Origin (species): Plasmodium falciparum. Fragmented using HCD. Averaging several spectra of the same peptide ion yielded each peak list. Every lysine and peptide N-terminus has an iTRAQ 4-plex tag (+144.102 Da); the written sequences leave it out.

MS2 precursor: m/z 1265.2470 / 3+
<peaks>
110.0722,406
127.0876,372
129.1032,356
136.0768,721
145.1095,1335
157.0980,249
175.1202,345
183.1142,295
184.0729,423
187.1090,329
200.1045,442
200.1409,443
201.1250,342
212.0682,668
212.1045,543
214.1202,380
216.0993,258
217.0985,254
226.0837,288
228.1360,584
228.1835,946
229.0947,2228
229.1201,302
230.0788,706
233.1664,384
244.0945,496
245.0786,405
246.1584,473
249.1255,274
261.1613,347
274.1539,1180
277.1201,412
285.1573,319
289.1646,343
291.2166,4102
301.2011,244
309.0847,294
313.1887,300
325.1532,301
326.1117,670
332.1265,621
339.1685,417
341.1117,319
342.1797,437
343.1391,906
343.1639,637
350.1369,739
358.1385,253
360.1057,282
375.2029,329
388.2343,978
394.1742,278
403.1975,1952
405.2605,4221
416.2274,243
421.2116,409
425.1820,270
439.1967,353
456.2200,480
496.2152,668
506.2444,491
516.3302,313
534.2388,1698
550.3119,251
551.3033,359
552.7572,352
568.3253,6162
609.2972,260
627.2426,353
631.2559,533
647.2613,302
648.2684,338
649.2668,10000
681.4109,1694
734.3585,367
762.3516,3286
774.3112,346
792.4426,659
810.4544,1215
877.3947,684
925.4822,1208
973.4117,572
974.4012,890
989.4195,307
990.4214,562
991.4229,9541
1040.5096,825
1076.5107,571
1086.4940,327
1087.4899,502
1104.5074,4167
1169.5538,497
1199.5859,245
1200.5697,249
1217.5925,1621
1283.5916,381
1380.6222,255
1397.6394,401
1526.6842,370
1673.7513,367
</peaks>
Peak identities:
ion	m/z
y1	291.2166
y2	405.2605
y3	568.3253
y4	681.4109
y5	810.4544
y6	925.4822
y7	1040.5096
y8	1169.5538
y9	1283.5916
y10	1397.6394
y11	1526.6842
y12	1673.7513
b1	274.1539
b2	403.1975
b3	534.2388
b4	649.2668
b5	762.3516
b7	991.4229
b8	1104.5074
b9	1217.5925
y2-NH3	388.2343
y3-H2O	550.3119
y3-NH3	551.3033
y5-H2O	792.4426
y10-NH3	1380.6222
b4-H2O	631.2559
b7-H2O	973.4117
b7-NH3	974.4012
b8-H2O	1086.4940
b8-NH3	1087.4899
b9-H2O	1199.5859
b9-NH3	1200.5697
a1	246.1584
a2	375.2029
a3	506.2444
a5	734.3585
a8	1076.5107
int IN-CO	200.1409
int DI-CO	201.1250
int VN	214.1202
int EN-CO	216.0993
int EN-H2O	226.0837
int IN	228.1360
int NN	229.0947
int DI	229.1201
int ND	230.0788
int IF-CO	233.1664
int EN	244.0945
int ED	245.0786
int FE-CO	249.1255
int IF	261.1613
int FE	277.1201
int FSD-H2O	332.1265
int NNI	342.1797
int NNN	343.1391
int DIN	343.1639
int FSD	350.1369
int ENN	358.1385
int EDD	360.1057
int NNNI	456.2200
imm Y	136.0768
tag ion	145.1095
Candidates:
1) EEMDINDLIFSDVNNNIFENNEDDEIYNK, probability 0.98
Elemental formula: C157[13C]6H245N39[15N]2O61S; Backbone bonds with an ion: 20 of 28; Order not fixed by the main ion series: N6-D7, F10-I17